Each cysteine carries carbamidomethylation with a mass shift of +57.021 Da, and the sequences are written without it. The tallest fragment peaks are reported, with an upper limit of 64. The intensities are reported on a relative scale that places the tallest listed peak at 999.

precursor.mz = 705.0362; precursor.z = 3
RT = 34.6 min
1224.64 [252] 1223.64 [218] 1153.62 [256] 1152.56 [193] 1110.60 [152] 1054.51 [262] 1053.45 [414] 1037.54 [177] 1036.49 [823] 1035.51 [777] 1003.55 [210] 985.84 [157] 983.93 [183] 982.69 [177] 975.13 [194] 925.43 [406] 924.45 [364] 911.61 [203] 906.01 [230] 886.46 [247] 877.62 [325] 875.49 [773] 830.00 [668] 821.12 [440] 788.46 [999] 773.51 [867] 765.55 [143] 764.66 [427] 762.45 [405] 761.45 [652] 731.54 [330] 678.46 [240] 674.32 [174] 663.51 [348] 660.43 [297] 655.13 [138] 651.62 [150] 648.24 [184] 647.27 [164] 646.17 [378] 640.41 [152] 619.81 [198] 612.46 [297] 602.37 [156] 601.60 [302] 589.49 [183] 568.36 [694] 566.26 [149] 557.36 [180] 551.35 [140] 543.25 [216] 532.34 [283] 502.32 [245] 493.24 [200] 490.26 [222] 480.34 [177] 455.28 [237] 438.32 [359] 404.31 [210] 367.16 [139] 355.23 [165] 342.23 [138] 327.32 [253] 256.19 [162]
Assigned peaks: 404.31 y3 | 532.34 y4 | 660.43 y5 | 731.54 y6 | 788.46 y7 | 875.49 y8 | 1003.55 y9 | 502.32 y9²⁺ | 566.26 y10²⁺ | 601.60 y11²⁺ | 773.51 y14²⁺ | 830.00 y15²⁺ | 886.46 y16²⁺ | 342.23 b4 | 455.28 b5 | 568.36 b6 | 911.61 b9 | 982.69 b10 | 1110.60 b11 | 619.81 b12²⁺ | 663.51 b13²⁺ | 906.01 b18²⁺ | 983.93 b19²⁺ | 557.36 y10-H2O²⁺ | 551.35 b6-NH3 | 678.46 b7-H2O | 975.13 b19-H2O²⁺
Best candidate: AAAQLLQSQAQQSGAQQTK[Formyl]K
How sure: 0.85
Also possible: none close
Molecular formula: C87H149N29O32
Theoretical neutral mass: 2112.0923 Da
Error: -2.6 ppm
Explained intensity: 46%
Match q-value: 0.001
Organism: Rattus norvegicus
Observed mass: 2112.087 Da
Order taken from the database: A1-Q4, Q7-Q9

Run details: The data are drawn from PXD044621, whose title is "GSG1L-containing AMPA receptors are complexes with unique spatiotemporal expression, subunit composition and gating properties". The sample was sourced from Rattus norvegicus. Sample conditions: material: brain membranes; extract: affinity purified protein complexes, in-gel tryptic digest. Protease used: trypsin. Instrument = LTQ Orbitrap Elite. Fragment masses are of low resolution, good to about 0.5 m/z.